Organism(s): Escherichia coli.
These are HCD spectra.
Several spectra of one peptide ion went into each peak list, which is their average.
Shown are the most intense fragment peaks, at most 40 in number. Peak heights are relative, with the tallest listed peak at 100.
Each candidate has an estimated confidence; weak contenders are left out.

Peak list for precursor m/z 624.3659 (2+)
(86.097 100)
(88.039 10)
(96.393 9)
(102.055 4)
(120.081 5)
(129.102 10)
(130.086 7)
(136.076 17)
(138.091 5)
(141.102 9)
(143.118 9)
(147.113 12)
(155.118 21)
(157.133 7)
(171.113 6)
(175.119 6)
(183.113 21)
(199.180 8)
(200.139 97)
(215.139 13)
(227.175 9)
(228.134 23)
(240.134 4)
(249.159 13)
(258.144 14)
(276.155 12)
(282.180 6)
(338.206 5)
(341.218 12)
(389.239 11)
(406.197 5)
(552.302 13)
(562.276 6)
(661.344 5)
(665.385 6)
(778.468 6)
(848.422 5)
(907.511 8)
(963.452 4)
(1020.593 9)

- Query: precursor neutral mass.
  Mass (neutral) 1246.717 Da, computed as (m/z − 1.00728) × 2.

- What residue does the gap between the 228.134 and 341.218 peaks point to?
  That is a gap of 113.084, so it matches leucine or isoleucine (L/I) (residue mass 113.084).

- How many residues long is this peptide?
  Residues: 10.

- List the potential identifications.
  NLLELLYIEK
Chance of being right: 99%
Other contenders: none

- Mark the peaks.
  86.097: immonium L/I, 102.055: immonium E, 129.102: y1-18, 130.086: y1-17, 136.076: immonium Y, 147.113: y1, 199.180: int. LL-28, 200.139: a2, 227.175: int. LL, 228.134: b2, 258.144: y2-18, 276.155: y2, 341.218: b3, 389.239: y3, 406.197: int. YIE, 552.302: y4, 665.385: y5, 778.468: y6, 907.511: y7, 1020.593: y8